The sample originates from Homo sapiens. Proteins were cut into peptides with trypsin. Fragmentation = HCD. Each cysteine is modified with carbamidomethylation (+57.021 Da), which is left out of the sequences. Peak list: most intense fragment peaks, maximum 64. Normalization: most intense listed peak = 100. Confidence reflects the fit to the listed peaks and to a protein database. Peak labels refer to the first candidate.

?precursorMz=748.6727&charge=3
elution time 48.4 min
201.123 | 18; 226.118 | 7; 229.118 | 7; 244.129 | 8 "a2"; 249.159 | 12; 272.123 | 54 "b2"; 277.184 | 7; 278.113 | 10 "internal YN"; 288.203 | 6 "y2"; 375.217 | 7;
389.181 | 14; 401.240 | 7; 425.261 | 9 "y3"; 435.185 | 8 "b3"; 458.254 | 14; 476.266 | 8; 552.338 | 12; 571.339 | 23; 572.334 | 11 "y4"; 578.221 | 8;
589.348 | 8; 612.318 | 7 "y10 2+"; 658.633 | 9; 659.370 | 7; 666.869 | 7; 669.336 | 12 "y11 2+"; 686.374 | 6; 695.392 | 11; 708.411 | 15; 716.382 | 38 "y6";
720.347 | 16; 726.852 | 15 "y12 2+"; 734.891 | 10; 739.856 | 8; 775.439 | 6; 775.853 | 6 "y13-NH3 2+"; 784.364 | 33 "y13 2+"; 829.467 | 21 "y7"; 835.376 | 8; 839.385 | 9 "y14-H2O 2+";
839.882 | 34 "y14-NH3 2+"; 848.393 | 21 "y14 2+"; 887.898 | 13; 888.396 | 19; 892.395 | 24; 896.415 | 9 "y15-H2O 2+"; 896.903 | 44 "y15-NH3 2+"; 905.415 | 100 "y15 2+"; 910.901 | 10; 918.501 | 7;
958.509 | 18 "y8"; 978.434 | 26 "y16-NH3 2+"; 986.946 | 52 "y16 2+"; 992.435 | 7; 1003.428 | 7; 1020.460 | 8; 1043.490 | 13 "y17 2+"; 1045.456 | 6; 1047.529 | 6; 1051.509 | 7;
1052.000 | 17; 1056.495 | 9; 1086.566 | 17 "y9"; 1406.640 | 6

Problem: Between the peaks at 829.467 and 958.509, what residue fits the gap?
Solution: Spacing 129.042 -> glutamate (E), residue mass 129.043.

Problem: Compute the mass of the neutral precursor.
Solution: Evaluating 3 × (m/z − 1.00728) gives 2242.996 Da.

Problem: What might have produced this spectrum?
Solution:
#1 [Carbamyl]-DLYNQDDNHQELGSFHIR [firm]

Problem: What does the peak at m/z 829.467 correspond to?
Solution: At m/z 829.467: y7, corresponding to the last 7 residues (LGSFHIR), charge 1+.

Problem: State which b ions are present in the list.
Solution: b2 and b3.